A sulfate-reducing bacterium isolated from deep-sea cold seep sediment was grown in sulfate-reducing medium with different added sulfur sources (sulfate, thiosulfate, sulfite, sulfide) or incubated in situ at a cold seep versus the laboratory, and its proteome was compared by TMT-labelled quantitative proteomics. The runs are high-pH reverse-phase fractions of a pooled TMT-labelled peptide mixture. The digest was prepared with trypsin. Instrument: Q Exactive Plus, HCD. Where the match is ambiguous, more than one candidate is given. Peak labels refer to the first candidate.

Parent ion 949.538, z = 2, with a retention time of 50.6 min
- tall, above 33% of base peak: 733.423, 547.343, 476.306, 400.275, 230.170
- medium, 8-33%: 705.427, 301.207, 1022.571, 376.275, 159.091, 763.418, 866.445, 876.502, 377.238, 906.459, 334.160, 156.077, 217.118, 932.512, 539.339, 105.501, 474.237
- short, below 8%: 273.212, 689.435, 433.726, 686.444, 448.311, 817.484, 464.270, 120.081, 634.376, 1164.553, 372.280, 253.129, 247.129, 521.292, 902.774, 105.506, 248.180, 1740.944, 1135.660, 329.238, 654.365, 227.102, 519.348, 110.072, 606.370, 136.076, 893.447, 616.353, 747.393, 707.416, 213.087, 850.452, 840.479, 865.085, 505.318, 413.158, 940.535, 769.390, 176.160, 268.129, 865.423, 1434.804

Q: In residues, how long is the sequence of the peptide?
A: 13 amino acid residues.

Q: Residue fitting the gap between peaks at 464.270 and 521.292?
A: A difference of 57.022 is observed; it matches glycine (G), residue mass 57.021.

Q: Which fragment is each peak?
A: y(1) at 376.275; y(2) at 505.318; y(3) at 606.370; y(4) at 707.416; y(7) at 1022.571; y(8) at 1135.660; y(11) at 1434.804; b(1) at 301.207; b(2) at 464.270; b(3) at 521.292; b(4) at 634.376; b(5) at 763.418; b(6) at 876.502; a(1) at 273.212; parent-18^2 at 940.535; F immonium at 120.081; Y immonium at 136.076; intact tag at 230.170

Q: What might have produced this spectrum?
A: [TMT6plex]-AYGLELPAFTTEK[TMT6plex] [99%]

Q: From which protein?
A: Molybdopterin-dependent oxidoreductase (DQK91_09125, A0A6P1ZGC5), residues 42 to 54.

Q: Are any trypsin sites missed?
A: None present.

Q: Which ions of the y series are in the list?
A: y1, y2, y3, y4, y7, y8 and y11.